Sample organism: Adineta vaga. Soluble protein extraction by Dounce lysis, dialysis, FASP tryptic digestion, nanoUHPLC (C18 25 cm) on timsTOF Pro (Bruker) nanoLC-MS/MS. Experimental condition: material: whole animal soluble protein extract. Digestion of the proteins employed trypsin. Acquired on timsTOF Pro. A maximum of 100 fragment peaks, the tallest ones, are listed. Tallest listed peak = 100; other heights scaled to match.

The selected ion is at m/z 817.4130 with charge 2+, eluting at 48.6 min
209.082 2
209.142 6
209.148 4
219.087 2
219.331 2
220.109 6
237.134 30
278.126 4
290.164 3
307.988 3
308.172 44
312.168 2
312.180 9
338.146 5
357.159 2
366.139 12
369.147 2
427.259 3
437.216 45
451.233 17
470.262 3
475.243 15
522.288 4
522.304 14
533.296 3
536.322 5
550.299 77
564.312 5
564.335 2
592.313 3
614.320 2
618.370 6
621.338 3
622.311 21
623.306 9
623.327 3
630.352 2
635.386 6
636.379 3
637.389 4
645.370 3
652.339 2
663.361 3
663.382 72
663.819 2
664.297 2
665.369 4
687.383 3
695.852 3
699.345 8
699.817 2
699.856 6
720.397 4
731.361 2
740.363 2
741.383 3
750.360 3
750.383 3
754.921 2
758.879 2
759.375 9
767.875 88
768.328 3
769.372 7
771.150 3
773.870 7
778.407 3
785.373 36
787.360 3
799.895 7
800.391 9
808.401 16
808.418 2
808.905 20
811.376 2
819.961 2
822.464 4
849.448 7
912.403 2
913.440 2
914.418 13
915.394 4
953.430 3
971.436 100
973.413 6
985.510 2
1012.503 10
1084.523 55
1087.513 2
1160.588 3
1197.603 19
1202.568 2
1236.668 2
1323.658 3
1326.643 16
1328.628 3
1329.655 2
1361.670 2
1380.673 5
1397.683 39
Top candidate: VHAELLGEYFFH[Oxidation]R - about even, 55%
Neutral mass: 1632.811 Da
Explained peaks: 209.142 -> a2, 237.134 -> b2, 290.164 -> b3-H2O, 308.172 -> b3, 338.146 -> int(HAE), 437.216 -> b4, 451.233 -> int(HAEL), 475.243 -> y3, 522.304 -> a5, 550.299 -> b5, 622.311 -> y4, 635.386 -> a6, 645.370 -> b6-H2O, 663.382 -> b6, 663.819 -> y10(2+), 699.345 -> y11(2+), 720.397 -> b7, 758.879 -> y12-H2O(2+), 767.875 -> y12(2+), 785.373 -> y5, 808.401 -> parent-H2O(2+), 808.905 -> parent-NH3(2+), 849.448 -> b8, 914.418 -> y6, 953.430 -> y7-H2O, 971.436 -> y7, 1012.503 -> b9, 1084.523 -> y8, 1197.603 -> y9, 1326.643 -> y10, 1380.673 -> y11-NH3, 1397.683 -> y11